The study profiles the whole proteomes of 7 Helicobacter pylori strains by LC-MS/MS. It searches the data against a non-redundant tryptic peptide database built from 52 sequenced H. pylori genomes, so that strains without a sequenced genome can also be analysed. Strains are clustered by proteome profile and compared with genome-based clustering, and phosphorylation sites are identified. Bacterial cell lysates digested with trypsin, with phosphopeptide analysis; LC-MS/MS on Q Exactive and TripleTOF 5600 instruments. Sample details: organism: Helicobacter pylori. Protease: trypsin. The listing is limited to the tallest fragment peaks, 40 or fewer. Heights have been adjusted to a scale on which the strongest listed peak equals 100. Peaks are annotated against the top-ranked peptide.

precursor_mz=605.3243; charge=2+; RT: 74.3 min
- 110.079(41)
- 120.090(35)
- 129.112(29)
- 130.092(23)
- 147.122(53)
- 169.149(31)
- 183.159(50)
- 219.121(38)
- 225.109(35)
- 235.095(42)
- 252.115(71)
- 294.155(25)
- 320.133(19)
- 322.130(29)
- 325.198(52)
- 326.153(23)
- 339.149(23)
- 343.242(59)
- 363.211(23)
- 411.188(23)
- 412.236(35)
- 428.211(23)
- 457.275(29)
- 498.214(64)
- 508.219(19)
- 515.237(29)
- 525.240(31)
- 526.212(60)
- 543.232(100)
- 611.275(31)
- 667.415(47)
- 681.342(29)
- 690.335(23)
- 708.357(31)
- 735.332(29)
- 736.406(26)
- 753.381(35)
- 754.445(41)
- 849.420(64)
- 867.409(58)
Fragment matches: 457.275 y4; 667.415 y6; 754.445 y7; 543.232 b5; 867.409 b8; 515.237 a5
Plausible peptides: {"GFNHSPINPVK": 0.65}
Precursor neutral mass: 1208.634 Da